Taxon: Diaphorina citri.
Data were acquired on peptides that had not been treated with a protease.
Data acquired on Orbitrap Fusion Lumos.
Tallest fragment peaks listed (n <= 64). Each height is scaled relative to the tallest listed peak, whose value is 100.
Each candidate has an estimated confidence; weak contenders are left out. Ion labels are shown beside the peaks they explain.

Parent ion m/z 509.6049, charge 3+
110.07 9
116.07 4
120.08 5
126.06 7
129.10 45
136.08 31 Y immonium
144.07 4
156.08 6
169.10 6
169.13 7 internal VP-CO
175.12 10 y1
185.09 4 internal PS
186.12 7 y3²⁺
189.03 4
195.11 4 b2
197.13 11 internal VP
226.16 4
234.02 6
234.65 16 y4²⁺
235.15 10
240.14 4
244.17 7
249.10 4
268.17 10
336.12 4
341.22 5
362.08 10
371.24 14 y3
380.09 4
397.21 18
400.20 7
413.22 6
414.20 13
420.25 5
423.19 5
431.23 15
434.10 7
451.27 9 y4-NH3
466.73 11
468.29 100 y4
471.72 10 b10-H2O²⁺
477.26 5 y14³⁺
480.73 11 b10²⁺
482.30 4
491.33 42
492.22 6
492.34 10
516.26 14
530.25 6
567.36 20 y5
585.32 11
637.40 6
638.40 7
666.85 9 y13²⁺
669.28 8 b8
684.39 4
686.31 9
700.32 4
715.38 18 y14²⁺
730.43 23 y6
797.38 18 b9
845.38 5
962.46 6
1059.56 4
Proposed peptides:
#1 PPSGESGGKYVPPVR, high
Mods: none
Elemental formula: C68H107N19O21
Precursor mass error: +2.6 ppm
Share of listed intensity explained: 47%
Cleavages seen: 8 of 14
Protein's organism: Diaphorina citri
Order taken from the database: S3-G8, P13-V14